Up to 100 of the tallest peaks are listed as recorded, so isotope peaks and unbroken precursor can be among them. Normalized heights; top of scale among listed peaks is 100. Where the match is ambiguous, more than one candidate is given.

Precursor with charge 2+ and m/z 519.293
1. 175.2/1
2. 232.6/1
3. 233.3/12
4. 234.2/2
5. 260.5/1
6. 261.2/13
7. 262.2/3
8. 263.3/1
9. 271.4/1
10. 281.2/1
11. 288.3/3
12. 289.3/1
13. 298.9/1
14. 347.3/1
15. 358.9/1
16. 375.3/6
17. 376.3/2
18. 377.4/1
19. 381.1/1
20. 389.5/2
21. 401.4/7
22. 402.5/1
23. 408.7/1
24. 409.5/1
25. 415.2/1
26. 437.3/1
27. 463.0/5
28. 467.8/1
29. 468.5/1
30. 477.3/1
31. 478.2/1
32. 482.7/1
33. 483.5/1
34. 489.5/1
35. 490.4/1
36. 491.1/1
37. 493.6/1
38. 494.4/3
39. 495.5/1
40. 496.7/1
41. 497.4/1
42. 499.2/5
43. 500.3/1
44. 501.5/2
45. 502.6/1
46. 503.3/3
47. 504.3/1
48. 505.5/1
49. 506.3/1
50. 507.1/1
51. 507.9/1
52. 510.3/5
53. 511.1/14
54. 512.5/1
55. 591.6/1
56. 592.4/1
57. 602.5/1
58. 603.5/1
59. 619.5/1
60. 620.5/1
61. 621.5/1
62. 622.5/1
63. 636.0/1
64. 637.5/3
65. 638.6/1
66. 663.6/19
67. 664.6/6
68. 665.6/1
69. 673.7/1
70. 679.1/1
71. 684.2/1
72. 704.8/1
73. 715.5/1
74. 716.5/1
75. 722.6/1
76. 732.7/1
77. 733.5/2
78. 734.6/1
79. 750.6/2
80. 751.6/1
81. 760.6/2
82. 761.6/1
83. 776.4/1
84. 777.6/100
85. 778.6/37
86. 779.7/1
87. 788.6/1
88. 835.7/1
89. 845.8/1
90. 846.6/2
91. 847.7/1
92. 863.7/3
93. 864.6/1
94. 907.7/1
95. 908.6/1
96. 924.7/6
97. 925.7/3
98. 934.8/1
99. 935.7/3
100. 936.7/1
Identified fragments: 777.6 is y6, 778.6 is y6 isotope, 663.6 is y5, 261.2 is b2, 233.3 is a2, 401.4 is y3, 924.7 is y7, 375.3 is b3, 664.6 is y5 isotope, 463.0 is y7 2+, 863.7 is b7, 637.5 is b5, 494.4 is a4, 288.3 is y2, 925.7 is y7 isotope, 846.6 is b7-NH3, 389.5 is y6 2+, 376.3 is b3 isotope, 864.6 is b7 isotope, 402.5 is y3 isotope, 847.7 is b7-NH3 isotope, 638.6 is b5 isotope
Peptide candidates:
- LFNFDLIR | 0.98
Modifications: none
Formula: C50H76N12O12
Explained intensity: 76%
Backbone bonds with an ion: 6 of 7
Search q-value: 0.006
Precursor neutral mass: 1036.571 Da

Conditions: Organism: Selaginella moellendorffii. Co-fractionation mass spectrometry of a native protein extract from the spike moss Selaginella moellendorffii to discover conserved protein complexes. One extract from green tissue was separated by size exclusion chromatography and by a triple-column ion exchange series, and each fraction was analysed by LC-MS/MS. The proteins had been digested by trypsin. Instrument used: Orbitrap Fusion Lumos. MS2 resolution: low (0.5 m/z tolerance).